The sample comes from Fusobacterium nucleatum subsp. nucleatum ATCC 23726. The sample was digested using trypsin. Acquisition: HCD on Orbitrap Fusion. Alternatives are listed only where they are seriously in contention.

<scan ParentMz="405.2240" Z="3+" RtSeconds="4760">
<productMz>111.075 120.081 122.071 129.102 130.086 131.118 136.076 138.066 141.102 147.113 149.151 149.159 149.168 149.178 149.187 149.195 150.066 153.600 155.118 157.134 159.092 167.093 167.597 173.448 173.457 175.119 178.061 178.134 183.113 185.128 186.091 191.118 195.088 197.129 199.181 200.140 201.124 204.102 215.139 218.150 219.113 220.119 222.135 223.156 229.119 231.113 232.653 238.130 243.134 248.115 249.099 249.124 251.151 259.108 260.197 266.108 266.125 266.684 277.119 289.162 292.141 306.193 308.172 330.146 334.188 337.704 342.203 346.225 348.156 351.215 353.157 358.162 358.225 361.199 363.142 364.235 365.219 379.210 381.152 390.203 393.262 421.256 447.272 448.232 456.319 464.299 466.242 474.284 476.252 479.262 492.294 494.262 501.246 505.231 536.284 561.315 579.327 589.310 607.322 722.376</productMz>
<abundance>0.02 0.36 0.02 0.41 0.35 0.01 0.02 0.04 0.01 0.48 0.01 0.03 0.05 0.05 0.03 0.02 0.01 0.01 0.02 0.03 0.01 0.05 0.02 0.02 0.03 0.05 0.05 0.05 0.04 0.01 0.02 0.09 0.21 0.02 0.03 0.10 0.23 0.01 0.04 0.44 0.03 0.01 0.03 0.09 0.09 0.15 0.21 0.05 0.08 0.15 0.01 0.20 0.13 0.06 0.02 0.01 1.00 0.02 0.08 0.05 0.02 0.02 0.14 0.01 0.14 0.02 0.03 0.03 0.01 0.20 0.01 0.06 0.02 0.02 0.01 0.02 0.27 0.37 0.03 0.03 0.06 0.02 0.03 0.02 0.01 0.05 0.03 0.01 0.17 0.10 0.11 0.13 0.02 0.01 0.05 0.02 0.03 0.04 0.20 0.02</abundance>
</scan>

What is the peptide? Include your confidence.
AGHLIDIEFAK (confident)

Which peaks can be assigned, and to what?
[(120.08, "imm(F)"), (129.10, "y1-H2O"), (130.09, "y1-NH3"), (147.11, "y1"), (167.09, "internal-GH-CO"), (183.11, "y3++"), (191.12, "internal-FA-CO"), (195.09, "internal-GH"), (200.14, "y2-H2O"), (201.12, "y2-NH3"), (215.14, "internal-IE-CO"), (218.15, "y2"), (219.11, "internal-FA"), (223.16, "internal-HL-CO"), (229.12, "internal-ID"), (238.13, "a3"), (243.13, "internal-IE"), (248.12, "b3-H2O"), (249.12, "internal-EF-CO"), (251.15, "internal-HL"), (259.11, "internal-EF-H2O"), (266.13, "b3"), (277.12, "internal-EF"), (308.17, "internal-GHL"), (330.15, "internal-EFA-H2O"), (342.20, "internal-LID"), (348.16, "internal-EFA"), (351.22, "a4"), (358.16, "internal-DIE"), (361.20, "b4-H2O"), (364.24, "internal-HLI"), (365.22, "y3"), (379.21, "b4"), (390.20, "internal-IEF"), (421.26, "internal-GHLI"), (464.30, "a5"), (474.28, "b5-H2O"), (476.25, "y4-H2O"), (479.26, "internal-HLID"), (492.29, "b5"), (494.26, "y4"), (505.23, "internal-DIEF"), (579.33, "a6"), (589.31, "b6-H2O"), (607.32, "b6"), (722.38, "y6")]

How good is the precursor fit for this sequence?
From the calculated m/z, 405.2240, an error of -0.1 ppm follows.

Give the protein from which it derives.
UDP-3-O-acyl-N-acetylglucosamine deacetylase (lpxC, D5RAK2), residues 267 to 277.

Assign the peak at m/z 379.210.
At m/z 379.210 the ion is b4, which denotes the first 4 residues (AGHL), charge 1+.